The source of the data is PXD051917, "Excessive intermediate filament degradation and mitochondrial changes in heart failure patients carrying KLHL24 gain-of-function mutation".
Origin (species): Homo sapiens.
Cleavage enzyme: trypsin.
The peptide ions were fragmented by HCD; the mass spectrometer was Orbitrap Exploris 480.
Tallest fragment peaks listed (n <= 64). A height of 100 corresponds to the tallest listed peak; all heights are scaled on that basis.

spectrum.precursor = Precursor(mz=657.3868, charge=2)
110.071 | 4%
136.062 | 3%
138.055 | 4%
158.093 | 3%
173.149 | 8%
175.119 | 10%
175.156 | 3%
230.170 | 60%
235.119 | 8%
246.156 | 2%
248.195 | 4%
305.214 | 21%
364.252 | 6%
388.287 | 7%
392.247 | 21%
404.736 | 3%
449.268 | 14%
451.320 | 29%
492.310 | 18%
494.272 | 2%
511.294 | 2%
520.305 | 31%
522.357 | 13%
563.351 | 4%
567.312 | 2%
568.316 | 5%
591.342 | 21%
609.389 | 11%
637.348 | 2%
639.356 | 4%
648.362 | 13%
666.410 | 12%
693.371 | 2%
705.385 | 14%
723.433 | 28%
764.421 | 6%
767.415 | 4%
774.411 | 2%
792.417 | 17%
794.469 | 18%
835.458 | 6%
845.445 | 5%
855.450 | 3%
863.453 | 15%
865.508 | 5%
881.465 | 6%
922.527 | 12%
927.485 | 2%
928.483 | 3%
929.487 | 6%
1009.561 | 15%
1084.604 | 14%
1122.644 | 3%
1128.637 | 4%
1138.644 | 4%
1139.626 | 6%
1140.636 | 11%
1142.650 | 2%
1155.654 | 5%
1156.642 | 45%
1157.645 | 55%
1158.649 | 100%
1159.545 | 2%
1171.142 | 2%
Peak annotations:
mz,ion
305.21,cleaved tag
364.25,a1
392.25,b1
449.27,b2
451.32,y1
492.31,a3
520.31,b3
522.36,y2
563.35,a4
591.34,b4
609.39,y3
648.36,b5
666.41,y4
705.39,b6
723.43,y5
764.42,a7
774.41,b7-H2O
792.42,b7
794.47,y6
835.46,a8
845.45,b8-H2O
863.45,b8
865.51,y7
922.53,y8
Putative peptide: (tmtpro)-SGAAGGSAK(tmtpro), probability 0.99
Modifications: a TMTpro tag on the N-terminus and a TMTpro tag on K9 | Chemical formula: C43[13C]14H98N12[15N]4O18 | Monoisotopic mass: 1312.7596 Da | Backbone bonds with an ion: 8 of 8 | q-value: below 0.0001 | Source protein: Leukocyte receptor cluster member 8 (LENG8, Q96PV6) | Residues whose order the peaks leave open: none